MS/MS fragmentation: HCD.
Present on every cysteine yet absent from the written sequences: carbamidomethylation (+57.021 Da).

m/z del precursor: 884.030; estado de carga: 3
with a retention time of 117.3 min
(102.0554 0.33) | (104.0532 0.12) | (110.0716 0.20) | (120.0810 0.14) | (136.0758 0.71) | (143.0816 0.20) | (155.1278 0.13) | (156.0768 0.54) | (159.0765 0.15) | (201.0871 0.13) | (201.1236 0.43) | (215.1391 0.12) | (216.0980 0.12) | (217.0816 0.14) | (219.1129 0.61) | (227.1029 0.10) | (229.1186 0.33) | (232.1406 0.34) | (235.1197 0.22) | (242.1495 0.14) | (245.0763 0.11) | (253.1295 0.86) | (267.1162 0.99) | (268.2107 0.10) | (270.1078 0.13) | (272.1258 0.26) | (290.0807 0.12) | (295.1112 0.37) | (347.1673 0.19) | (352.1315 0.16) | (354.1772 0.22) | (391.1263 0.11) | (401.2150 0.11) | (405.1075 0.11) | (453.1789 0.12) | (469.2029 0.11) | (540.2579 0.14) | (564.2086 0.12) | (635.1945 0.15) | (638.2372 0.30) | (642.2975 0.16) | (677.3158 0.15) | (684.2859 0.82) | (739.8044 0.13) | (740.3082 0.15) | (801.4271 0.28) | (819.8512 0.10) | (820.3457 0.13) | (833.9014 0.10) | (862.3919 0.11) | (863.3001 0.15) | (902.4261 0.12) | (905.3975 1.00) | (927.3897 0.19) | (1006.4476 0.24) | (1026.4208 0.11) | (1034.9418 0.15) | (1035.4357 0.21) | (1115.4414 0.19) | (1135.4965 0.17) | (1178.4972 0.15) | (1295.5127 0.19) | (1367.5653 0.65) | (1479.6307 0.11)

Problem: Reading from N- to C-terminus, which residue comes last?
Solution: Residue: histidine (H).

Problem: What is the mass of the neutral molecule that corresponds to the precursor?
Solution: The neutral mass is 2649.068 Da, from (m/z − 1.00728) × 3.

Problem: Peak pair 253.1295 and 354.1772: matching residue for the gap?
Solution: The gap amounts to 101.0477; the matching residue is threonine (T) at residue mass 101.0477.

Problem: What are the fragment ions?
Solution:
102.0554,imm(E)
104.0532,imm(M)
110.0716,imm(H)
120.0810,imm(F)
136.0758,imm(Y)
143.0816,int. AA
156.0768,y1
159.0765,int. GT
201.0871,int. AE
216.0980,int. SQ
217.0816,int. ES
227.1029,int. EP
235.1197,y2-18
245.0763,int. ED
253.1295,y2
267.1162,a2
272.1258,int. AAE
295.1112,b2
352.1315,b3
354.1772,y3
453.1789,b4
540.2579,y4
564.2086,b5-18
677.3158,y5
684.2859,y11^2
739.8044,y12-18^2
740.3082,y12-18^2 iso1
819.8512,y14^2
820.3457,y14^2 iso1
927.3897,y17^2
1026.4208,y19-17^2
1034.9418,y19^2
1035.4357,y19^2 iso1
1178.4972,y22^2
1367.5653,y11

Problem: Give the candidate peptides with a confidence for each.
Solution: YMGTESQGSAAAEPEDDSFHWTPH
Estimated probability: 0.99